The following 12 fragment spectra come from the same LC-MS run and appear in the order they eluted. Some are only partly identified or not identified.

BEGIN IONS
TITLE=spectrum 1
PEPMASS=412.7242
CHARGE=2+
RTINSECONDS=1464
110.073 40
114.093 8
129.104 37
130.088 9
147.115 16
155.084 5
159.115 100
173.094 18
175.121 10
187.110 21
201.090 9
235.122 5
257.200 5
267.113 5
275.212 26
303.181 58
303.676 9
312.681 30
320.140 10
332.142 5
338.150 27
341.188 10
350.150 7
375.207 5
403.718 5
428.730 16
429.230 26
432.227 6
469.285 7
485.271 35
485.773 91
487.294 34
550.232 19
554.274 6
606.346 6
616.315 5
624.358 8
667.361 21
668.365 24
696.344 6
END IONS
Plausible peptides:
1. AEHPDKK 95%
Monoisotopic mass: 823.4188 Da
Error: +18.2 ppm
Backbone bonds with an ion: 4 of 6
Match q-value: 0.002
Residues whose order the peaks leave open: A1-E2, P4-D5
Identified fragments: 110.073 -> H immonium; 129.104 -> y1-H2O; 487.294 -> y4; 312.681 -> y5 2+; 338.150 -> b3; 275.212 -> y2; 550.232 -> b5; 173.094 -> a2; 147.115 -> y1; 341.188 -> internal PDK; 320.140 -> b3-H2O; 303.676 -> y5-H2O 2+; 130.088 -> y1-NH3; 201.090 -> b2; 624.358 -> y5; 350.150 -> internal HPD; 469.285 -> y4-H2O; 606.346 -> y5-H2O; 257.200 -> y2-H2O; 403.718 -> p-H2O 2+

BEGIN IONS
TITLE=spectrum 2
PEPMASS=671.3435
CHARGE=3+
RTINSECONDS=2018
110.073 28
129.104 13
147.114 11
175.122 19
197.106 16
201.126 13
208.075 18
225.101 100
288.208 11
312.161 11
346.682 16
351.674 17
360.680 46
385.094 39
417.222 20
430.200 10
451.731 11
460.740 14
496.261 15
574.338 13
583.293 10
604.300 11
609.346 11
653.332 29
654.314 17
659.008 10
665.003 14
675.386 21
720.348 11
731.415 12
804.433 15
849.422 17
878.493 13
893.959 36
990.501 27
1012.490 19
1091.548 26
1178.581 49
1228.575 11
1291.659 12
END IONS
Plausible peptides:
1. SHSAISHLSTGEETTNLAR with an M+1 precursor 99%
Monoisotopic mass: 2009.9766 Da
Backbone bonds with an ion: 11 of 18
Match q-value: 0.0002
Taxon: Carnobacterium maltaromaticum
Residues whose order the peaks leave open: S1-H2, S3-I5, G11-E12, T15-A18
Identified fragments: 225.101 -> b2; 1178.581 -> y11; 360.680 -> b7 2+; 893.959 -> y17 2+; 110.073 -> H immonium; 990.501 -> y9; 1091.548 -> y10; 675.386 -> y6; 417.222 -> b8 2+; 175.122 -> y1; 351.674 -> b7-H2O 2+; 197.106 -> a2; 804.433 -> y7; 496.261 -> b5; 460.740 -> b9 2+; 665.003 -> p-H2O 3+; 201.126 -> internal IS; 574.338 -> y5; 1291.659 -> y12; 604.300 -> b12 2+; 720.348 -> b7; 451.731 -> b9-H2O 2+; 583.293 -> b6

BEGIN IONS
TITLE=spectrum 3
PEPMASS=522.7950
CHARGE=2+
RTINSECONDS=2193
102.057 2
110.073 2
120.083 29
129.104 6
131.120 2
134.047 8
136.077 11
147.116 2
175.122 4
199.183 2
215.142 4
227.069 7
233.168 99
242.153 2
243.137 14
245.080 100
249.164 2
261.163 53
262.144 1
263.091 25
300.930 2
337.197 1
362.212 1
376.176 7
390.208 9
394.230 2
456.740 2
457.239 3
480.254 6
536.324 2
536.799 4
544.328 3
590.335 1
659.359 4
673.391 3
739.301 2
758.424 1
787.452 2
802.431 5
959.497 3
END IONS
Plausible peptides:
1. IQEHFTLR with an M+1 precursor 65%
Identified fragments: 120.083 -> F immonium; 802.431 -> y6; 175.122 -> y1; 457.239 -> y7-NH3 2+; 673.391 -> y5; 102.057 -> E immonium; 110.073 -> H immonium; 242.153 -> b2; 456.740 -> y7-H2O 2+; 536.324 -> y4; 337.197 -> y5 2+

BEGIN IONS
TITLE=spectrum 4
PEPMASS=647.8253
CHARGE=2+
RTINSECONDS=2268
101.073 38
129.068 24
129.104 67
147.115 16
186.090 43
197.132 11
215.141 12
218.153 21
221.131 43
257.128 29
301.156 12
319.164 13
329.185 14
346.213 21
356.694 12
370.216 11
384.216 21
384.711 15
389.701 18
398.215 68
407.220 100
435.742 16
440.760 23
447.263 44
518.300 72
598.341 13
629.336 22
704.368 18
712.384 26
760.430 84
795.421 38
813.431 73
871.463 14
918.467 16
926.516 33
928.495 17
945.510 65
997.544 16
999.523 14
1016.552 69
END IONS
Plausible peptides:
1. TFQDVSGQIDGK 45%
Identified fragments: 221.131 -> a2; 704.368 -> y7; 147.115 -> y1; 918.467 -> y9; 319.164 -> y3; 301.156 -> y3-H2O

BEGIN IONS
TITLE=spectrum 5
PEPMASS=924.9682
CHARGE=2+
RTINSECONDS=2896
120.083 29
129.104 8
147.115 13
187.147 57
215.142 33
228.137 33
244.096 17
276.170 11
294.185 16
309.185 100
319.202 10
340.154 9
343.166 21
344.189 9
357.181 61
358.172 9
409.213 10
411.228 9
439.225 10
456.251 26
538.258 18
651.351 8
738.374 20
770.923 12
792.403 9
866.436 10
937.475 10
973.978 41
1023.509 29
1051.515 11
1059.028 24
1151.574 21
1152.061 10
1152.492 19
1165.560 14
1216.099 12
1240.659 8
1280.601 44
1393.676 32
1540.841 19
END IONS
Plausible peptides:
1. INEVLDNNAQSIEDFK 99%
Monoisotopic mass: 1847.8901 Da
Error: +17.1 ppm
Backbone bonds with an ion: 13 of 15
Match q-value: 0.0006
Residues whose order the peaks leave open: I1-N2, S11-I12
Identified fragments: 357.181 -> b3; 1280.601 -> y11; 228.137 -> b2; 1393.676 -> y12; 120.083 -> F immonium; 456.251 -> b4; 343.166 -> internal NEV; 738.374 -> y6; 538.258 -> y4; 294.185 -> y2; 1165.560 -> y10; 147.115 -> y1; 1051.515 -> y9; 937.475 -> y8; 409.213 -> y3; 866.436 -> y7; 439.225 -> b4-NH3; 340.154 -> b3-NH3; 129.104 -> y1-H2O

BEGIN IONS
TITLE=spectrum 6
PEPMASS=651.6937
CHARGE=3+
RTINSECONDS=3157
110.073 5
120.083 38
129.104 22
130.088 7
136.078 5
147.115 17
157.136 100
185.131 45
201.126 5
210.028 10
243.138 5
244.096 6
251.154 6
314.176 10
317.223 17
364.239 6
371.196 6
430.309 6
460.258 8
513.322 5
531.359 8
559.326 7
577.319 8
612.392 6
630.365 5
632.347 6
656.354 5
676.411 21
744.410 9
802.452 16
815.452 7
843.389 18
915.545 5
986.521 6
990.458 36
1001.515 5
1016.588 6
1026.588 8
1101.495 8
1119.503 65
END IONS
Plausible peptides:
1. LHLIAGAFQDAANAVNQAK with an M+1 precursor 99%
Monoisotopic mass: 1951.0276 Da
Backbone bonds with an ion: 9 of 18
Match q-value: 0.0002
Taxon: Carnobacterium maltaromaticum
Residues whose order the peaks leave open: L1-H2, I4-Q9, D10-A11, N16-A18
Identified fragments: 120.083 -> F immonium; 129.104 -> y1-H2O; 147.115 -> y1; 744.410 -> y7; 460.258 -> y4; 815.452 -> y8; 559.326 -> y5; 130.088 -> y1-NH3; 364.239 -> b3; 251.154 -> b2; 1001.515 -> y10; 630.365 -> y6; 201.126 -> y2-NH3; 110.073 -> H immonium

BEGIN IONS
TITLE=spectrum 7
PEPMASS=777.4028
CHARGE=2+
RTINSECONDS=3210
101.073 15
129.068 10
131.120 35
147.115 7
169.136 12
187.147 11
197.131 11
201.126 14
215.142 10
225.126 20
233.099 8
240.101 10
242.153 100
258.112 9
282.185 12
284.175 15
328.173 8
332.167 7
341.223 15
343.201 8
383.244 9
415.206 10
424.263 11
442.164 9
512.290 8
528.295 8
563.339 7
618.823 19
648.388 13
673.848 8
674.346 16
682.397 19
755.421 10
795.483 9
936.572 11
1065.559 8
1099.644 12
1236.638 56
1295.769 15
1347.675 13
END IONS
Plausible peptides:
1. ASDTLELLTDSPYK with an M+1 precursor 45%
Identified fragments: 1065.559 -> y9; 147.115 -> y1

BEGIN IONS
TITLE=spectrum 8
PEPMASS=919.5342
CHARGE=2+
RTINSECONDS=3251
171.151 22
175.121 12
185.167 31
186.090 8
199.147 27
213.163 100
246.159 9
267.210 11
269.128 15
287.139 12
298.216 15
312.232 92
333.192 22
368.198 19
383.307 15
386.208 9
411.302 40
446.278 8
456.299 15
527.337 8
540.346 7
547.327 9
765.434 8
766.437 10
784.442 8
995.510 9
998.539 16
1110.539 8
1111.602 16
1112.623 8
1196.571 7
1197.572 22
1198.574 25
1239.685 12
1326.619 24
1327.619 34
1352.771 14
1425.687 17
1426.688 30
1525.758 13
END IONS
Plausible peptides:
1. GQTVVLQIDVEQAPLAR with an M+1 precursor 90%
Monoisotopic mass: 1836.0105 Da
Backbone bonds with an ion: 11 of 16
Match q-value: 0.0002
Taxon: Carnobacterium maltaromaticum
Residues whose order the peaks leave open: G1-Q2, Q7-I8, D9-V10, E11-Q12, P14-L15
Identified fragments: 312.232 -> internal VVL; 368.198 -> b4-H2O; 998.539 -> y9; 456.299 -> y4; 269.128 -> b3-H2O; 1352.771 -> y12; 287.139 -> b3; 1239.685 -> y11; 175.121 -> y1; 766.437 -> y7-H2O; 386.208 -> b4; 246.159 -> y2; 186.090 -> b2; 527.337 -> y5; 784.442 -> y7

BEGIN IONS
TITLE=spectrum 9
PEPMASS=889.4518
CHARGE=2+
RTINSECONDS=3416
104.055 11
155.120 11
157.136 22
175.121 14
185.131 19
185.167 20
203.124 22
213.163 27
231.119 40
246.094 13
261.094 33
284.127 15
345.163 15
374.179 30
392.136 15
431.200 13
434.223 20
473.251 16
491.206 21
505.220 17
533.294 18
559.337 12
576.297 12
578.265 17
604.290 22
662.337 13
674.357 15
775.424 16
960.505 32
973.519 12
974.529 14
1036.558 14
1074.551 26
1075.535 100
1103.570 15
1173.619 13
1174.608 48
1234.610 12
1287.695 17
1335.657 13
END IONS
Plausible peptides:
1. VMMELVN(deam)GQLEVC(cam)VR 98%
Monoisotopic mass: 1776.8572 Da
Error: +17.9 ppm
Backbone bonds with an ion: 10 of 14
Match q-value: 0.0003
Taxon: Carnobacterium maltaromaticum
Residues whose order the peaks leave open: V1-M2, M3-E4, G8-Q9, C13-V14
Identified fragments: 1075.535 -> y9; 1174.608 -> y10; 231.119 -> b2; 261.094 -> internal ME; 960.505 -> y8; 374.179 -> internal MEL; 213.163 -> internal LV; 604.290 -> b5; 203.124 -> a2; 491.206 -> b4; 185.167 -> internal LV-CO; 434.223 -> y3; 533.294 -> y4; 505.220 -> internal MMEL; 1287.695 -> y11; 473.251 -> internal MELV; 775.424 -> y6; 392.136 -> internal MME; 175.121 -> y1; 662.337 -> y5; 576.297 -> a5; 104.055 -> M immonium

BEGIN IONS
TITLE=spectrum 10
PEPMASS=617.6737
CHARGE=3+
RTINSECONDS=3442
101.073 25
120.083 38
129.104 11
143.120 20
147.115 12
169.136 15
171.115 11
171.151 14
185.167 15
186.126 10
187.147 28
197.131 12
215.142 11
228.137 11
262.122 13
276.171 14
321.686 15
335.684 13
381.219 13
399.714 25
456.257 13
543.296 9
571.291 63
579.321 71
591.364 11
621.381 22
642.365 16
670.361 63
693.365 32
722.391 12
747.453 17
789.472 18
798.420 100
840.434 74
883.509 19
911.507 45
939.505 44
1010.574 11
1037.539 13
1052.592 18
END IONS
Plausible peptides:
1. DREGLVQIVFNPTFSK with an M+1 precursor 99%
Monoisotopic mass: 1848.9734 Da
Backbone bonds with an ion: 9 of 15
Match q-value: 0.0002
Taxon: Carnobacterium maltaromaticum
Residues whose order the peaks leave open: D1-L5, P12-T13, F14-S15
Identified fragments: 798.420 -> b7; 840.434 -> y7; 579.321 -> y5; 670.361 -> b6; 571.291 -> b5; 911.507 -> b8; 939.505 -> y8; 120.083 -> F immonium; 693.365 -> y6; 399.714 -> b7 2+; 101.073 -> Q immonium; 143.120 -> internal GL-CO; 883.509 -> a8; 1052.592 -> y9; 642.365 -> a6; 335.684 -> b6 2+; 381.219 -> y3; 262.122 -> internal FN; 456.257 -> b8 2+; 147.115 -> y1; 1010.574 -> b9; 228.137 -> internal VQ; 171.115 -> internal GL; 129.104 -> y1-H2O; 543.296 -> a5

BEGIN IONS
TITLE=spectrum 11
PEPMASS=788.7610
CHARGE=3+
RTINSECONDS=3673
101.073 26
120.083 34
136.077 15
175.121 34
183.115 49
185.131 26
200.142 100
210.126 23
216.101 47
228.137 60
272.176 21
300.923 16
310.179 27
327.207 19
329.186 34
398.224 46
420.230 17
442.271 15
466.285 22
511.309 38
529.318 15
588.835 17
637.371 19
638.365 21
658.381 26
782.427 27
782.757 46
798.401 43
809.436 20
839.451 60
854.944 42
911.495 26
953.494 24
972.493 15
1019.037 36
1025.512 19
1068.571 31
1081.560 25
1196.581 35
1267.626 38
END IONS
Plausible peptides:
1. QVVSQLLSQLADQNPFEYKR with an M+1 precursor 99%
Monoisotopic mass: 2362.2281 Da
Backbone bonds with an ion: 12 of 19
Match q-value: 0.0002
Taxon: Carnobacterium maltaromaticum
Residues whose order the peaks leave open: Q1-V2, S4-Q5, S8-L10, P15-E17, Y18-K19
Identified fragments: 200.142 -> a2; 839.451 -> y6; 228.137 -> b2; 216.101 -> internal SQ; 782.757 -> p-NH3 3+; 798.401 -> y13 2+; 854.944 -> y14 2+; 1267.626 -> y10; 1019.037 -> y17 2+; 1196.581 -> y9; 120.083 -> F immonium; 175.121 -> y1; 329.186 -> internal SQL; 1068.571 -> y18 2+; 782.427 -> p-H2O 3+; 310.179 -> b3-NH3; 911.495 -> y15 2+; 101.073 -> a1; 185.131 -> internal LA; 1081.560 -> y8; 953.494 -> y7; 210.126 -> b2-H2O; 466.285 -> y3; 638.365 -> b6-NH3; 327.207 -> b3; 637.371 -> b6-H2O; 420.230 -> y6 2+; 136.077 -> Y immonium; 442.271 -> internal SQLL

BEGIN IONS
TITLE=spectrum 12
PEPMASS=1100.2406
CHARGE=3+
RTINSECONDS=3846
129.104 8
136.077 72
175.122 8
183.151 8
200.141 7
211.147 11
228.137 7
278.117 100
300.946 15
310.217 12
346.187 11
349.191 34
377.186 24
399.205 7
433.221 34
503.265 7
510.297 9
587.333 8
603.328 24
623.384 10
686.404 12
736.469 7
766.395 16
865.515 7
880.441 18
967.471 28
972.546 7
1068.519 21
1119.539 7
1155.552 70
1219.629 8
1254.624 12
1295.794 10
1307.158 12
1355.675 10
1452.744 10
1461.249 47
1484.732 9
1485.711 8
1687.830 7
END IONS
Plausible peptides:
1. GGYVPLVAELLESKDEIETVSTSNYGISGNR with an M+1 precursor 90%
Monoisotopic mass: 3296.6412 Da
Backbone bonds with an ion: 13 of 30
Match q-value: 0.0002
Taxon: Carnobacterium maltaromaticum
Residues whose order the peaks leave open: G1-Y3, P5-E18, G26-I27, G29-N30
Identified fragments: 278.117 -> b3; 136.077 -> Y immonium; 1155.552 -> y11; 1461.249 -> y27 2+; 349.191 -> a4; 433.221 -> y4; 967.471 -> y9; 603.328 -> y6; 377.186 -> b4; 1068.519 -> y10; 880.441 -> y8; 766.395 -> y7; 1254.624 -> y12; 310.217 -> internal VPL; 211.147 -> internal PL; 346.187 -> y3; 1452.744 -> y27-NH3 2+; 623.384 -> internal PLVAEL; 1355.675 -> y13; 510.297 -> internal PLVAE; 175.122 -> y1; 183.151 -> internal PL-CO

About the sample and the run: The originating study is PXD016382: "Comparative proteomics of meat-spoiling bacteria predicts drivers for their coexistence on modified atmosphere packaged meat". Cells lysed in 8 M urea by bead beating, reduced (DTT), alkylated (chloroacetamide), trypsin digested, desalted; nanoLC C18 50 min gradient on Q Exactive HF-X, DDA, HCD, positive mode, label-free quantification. Recorded for this sample: material: bacterial cells; medium: meat simulation medium; time: exponential growth phase. The digest was prepared with trypsin. Recorded with HCD fragmentation (instrument: Q Exactive HF-X).